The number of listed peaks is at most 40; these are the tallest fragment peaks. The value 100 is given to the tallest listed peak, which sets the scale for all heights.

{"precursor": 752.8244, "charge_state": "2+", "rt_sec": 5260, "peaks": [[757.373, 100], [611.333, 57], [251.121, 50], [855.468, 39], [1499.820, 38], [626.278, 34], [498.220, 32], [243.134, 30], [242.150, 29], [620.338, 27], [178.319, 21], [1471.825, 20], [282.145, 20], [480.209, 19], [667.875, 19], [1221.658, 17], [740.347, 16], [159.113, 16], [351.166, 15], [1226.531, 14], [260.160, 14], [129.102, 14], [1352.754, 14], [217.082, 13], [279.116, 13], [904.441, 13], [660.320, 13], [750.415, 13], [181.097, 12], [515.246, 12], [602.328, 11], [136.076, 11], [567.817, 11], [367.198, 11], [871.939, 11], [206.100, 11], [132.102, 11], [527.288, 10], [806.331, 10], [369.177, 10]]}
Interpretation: MFGSYLDDEKNW
Assignment confidence: 0.60
Observed mass: 1503.634 Da
Ions assigned:
136.076	Y immonium
251.121	a2
279.116	b2
806.331	y6
1226.531	y10

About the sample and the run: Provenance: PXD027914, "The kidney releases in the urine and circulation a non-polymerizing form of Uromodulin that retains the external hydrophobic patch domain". The sample analysed here came from Homo sapiens. Experimental condition: method: Orbitrap Fusion Lumos, chymotrypsin digest, EThcD. Proteins were cut into peptides with chymotrypsin. Fragmentation mode: HCD.